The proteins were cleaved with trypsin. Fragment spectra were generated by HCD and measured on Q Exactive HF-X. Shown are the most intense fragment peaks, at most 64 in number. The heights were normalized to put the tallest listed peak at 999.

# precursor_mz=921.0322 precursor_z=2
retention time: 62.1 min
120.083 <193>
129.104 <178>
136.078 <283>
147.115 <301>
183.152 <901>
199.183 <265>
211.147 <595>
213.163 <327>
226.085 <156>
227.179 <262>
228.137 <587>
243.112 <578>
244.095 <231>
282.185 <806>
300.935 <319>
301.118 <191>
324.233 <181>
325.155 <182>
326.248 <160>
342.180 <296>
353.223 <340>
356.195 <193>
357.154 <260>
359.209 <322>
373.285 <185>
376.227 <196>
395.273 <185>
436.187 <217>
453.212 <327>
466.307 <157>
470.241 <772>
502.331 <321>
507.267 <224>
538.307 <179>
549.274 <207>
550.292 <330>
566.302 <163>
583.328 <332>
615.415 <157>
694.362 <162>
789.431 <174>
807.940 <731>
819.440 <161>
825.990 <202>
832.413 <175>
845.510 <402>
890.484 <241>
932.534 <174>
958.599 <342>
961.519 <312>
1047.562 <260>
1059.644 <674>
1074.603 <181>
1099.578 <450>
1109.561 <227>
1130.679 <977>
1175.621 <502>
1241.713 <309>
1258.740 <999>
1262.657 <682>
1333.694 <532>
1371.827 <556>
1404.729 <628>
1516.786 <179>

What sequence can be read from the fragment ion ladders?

Neutral mass 1840.050 Da (precursor m/z 921.0322, 2+).

y series, C-terminal residue first, counted from water plus a proton (19.018):
y1 147.115: +128.097 = K
y3 373.285: +226.170 = maybe L/I + L/I
y4 502.331: +129.046 = E
y5 615.415: +113.084 = L/I
y7 845.510: +230.095 = a gap that may be E + T, or M + V (this step gives no order)
y8 958.599: +113.089 = L/I
y9 1059.644: +101.045 = T
y10 1130.679: +71.035 = A
y11 1258.740: +128.061 = Q
y12 1371.827: +113.087 = L/I
From the last y ion up to MH+: 469.23 = a gap of unknown composition

b ladder, starting at 1.007 for a proton, read from the N-terminus:
b2 228.137: +227.130 = a gap that may be A + R, or L/I + N, or Q + V (this step gives no order)
b3 342.180: +114.043 = N
b4 470.241: +128.061 = Q
b5 583.328: +113.087 = L/I

That gives [227.130]NQLQATL[230.095]LE[226.170]K; these steps do not settle the rest. Read L as L or I.

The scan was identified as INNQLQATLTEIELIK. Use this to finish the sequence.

IN accounts for the 227.130 gap (calc. 227.127).
TE accounts for the 230.095 gap (calc. 230.090).
LI accounts for the 226.170 gap (calc. 226.168).
Peptide mass: 1840.031 Da (calculated).

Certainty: 99%
Interpreted peaks:
  147.115 y(1)
  373.285 y(3)
  502.331 y(4)
  615.415 y(5)
  845.510 y(7)
  958.599 y(8)
  1059.644 y(9)
  1130.679 y(10)
  1258.740 y(11)
  1371.827 y(12)
  228.137 b(2)
  342.180 b(3)
  470.241 b(4)
  583.328 b(5)
  129.104 y(1)-H2O
  1241.713 y(11)-NH3
  325.155 b(3)-NH3
  453.212 b(4)-NH3
  566.302 b(5)-NH3
  694.362 b(6)-NH3
  356.195 int. NQL
  357.154 int. NNQ